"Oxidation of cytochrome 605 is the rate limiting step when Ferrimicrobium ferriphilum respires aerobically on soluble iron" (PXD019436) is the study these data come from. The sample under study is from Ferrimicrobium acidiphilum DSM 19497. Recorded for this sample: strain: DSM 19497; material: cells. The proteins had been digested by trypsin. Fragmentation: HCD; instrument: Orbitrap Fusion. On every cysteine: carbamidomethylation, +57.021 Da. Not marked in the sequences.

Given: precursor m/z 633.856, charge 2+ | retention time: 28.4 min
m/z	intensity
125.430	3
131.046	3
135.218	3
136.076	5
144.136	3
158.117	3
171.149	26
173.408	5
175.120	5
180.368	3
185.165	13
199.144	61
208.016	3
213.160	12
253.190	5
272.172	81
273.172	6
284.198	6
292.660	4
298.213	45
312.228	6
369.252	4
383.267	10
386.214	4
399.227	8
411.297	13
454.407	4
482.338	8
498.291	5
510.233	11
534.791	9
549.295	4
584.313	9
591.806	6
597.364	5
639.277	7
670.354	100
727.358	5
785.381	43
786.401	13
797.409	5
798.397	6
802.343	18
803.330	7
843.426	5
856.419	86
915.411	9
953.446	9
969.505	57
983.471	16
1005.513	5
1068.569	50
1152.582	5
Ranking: {"VVVIADPSVDPR": "very strong, 99%"}
Calculated monoisotopic mass: 1265.6980 Da
Intensity explained: 76%
Cleavages seen: 7 of 11
Species: Ferrimicrobium acidiphilum
Cleavage: one end was not made by the enzyme
Peak labels: {"670.354": "y(6)", "856.419": "y(8)", "272.172": "y(2)", "199.144": "b(2)", "969.505": "y(9)", "1068.569": "y(10)", "298.213": "b(3)", "785.381": "y(7)", "171.149": "a(2)", "185.165": "internal-VI-CO", "411.297": "b(4)", "213.160": "internal-VI", "383.267": "internal-VVIA", "534.791": "y(10)^2+", "399.227": "internal-VIAD", "482.338": "b(5)", "284.198": "internal-VIA", "312.228": "internal-VVI", "175.120": "y(1)", "597.364": "b(6)"}